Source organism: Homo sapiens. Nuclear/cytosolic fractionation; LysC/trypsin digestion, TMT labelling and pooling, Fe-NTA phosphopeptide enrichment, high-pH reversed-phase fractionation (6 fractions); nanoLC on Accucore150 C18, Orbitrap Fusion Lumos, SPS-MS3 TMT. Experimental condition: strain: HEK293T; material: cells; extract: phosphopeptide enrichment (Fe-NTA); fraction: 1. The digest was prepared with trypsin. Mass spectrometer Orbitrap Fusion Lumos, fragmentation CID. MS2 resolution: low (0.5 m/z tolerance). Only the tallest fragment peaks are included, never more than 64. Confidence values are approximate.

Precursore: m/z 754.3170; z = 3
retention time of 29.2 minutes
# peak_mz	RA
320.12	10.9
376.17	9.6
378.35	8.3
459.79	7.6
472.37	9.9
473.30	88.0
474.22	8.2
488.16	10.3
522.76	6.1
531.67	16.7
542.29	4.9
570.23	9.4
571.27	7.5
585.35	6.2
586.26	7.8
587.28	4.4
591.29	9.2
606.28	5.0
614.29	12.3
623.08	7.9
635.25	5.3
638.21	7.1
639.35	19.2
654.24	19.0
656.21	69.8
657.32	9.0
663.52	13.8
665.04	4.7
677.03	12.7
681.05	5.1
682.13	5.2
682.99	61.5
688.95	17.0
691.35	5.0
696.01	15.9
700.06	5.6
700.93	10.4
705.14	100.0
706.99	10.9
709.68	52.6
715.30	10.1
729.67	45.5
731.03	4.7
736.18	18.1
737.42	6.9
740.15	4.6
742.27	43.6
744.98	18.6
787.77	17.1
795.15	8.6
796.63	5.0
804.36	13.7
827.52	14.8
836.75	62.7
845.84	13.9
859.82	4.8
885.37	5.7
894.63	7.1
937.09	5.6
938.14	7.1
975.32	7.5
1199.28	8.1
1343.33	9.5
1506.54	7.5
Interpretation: (tmt)-GADNDGS(ph)GSESGYTT(ph)PK(tmt)
Conf.: 70%
Also possible: (tmt)-GADNDGSGS(ph)ESGYTT(ph)PK(tmt), 20%; (tmt)-GADNDGSGSES(ph)GYTT(ph)PK(tmt), 5%
Positional isomers that this scan does not fully resolve.
Protein's organism: Homo sapiens
Ions assigned (first sequence): 376.17 [y1] | 654.24 [y3] | 378.35 [y4^2+] | 459.79 [y5^2+] | 975.32 [y6] | 488.16 [y6^2+] | 531.67 [y7^2+] | 1199.28 [b10] | 1343.33 [b12] | 1506.54 [b13] | 804.36 [b14^2+] | 570.23 [b4-17] | 742.27 [b6-17] | 885.37 [b8-98] | 663.52 [b12-18^2+] | 705.14 [b13-98^2+] | 744.98 [b13-18^2+] | 473.30 [y2 or b3] | 591.29 [b10-18^2+ or y9-98^2+] | 845.84 [b15-98^2+ or y14-98^2+]